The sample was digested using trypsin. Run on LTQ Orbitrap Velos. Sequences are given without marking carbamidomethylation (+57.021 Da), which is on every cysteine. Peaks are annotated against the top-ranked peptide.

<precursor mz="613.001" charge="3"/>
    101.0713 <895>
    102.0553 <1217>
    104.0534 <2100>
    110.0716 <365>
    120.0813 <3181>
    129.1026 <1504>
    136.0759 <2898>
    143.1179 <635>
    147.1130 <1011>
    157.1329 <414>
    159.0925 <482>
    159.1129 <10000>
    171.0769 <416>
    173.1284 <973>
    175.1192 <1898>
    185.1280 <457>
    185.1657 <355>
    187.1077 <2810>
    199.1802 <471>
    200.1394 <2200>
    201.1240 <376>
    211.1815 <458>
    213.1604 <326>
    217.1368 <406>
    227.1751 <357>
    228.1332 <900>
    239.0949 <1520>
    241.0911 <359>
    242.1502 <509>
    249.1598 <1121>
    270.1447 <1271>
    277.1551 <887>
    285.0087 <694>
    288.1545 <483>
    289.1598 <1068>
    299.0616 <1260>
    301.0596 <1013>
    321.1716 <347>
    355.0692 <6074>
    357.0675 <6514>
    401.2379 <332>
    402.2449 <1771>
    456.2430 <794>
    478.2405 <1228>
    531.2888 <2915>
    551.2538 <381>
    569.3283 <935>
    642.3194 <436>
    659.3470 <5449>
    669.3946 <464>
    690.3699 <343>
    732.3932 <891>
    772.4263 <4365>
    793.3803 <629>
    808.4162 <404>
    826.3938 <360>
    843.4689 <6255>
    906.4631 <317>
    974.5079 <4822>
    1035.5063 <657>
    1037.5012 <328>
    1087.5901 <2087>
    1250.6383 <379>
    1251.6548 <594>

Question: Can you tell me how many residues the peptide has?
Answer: A total of 16 residues.

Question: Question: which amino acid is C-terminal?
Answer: Residue: arginine (R).

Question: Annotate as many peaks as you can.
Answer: 175.1192 [y1 +R], 289.1598 [y2 +N], 402.2449 [y3 +L], 531.2888 [y4 +E], 659.3470 [y5 +Q], 772.4263 [y6 +L], 843.4689 [y7 +A], 974.5079 [y8 +M], 1087.5901 [y9 +L], 187.1077 [b2 +SV], 642.3194 [y5-NH3], 321.1716 [y5-H2O^2], 456.2430 [b5-H2O], 569.3283 [b6-H2O], 732.3932 [b7-H2O], 159.1129 [a2], 157.1329 [internal AL-CO], 173.1284 [internal TV-CO], 185.1280 [internal AL], 185.1657 [internal VL-CO], 200.1394 [internal LN-CO], 201.1240 [internal TV], 213.1604 [internal VL], 228.1332 [internal LN], 242.1502 [internal LQ], 249.1598 [internal LY-CO], 270.1447 [internal VST-H2O], 277.1551 [internal LY], 288.1545 [internal VST], 401.2379 [internal STVL], 101.0713 [immonium Q], 102.0553 [immonium E], 104.0534 [immonium M], 136.0759 [immonium Y]

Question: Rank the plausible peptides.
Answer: SVSTVLYLMALQELNR
Est. probability: 90%
Competing matches: SVTSVLYLMALQELNR 10%
Two adjacent residues could be the other way round.

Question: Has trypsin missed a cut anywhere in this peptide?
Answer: No missed sites.

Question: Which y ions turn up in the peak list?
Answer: y1, y2, y3, y4, y5, y6, y7, y8 and y9.

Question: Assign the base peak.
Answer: The m/z 159.1129 peak is a2, meaning the first 2 residues (SV), charge 1+, minus CO.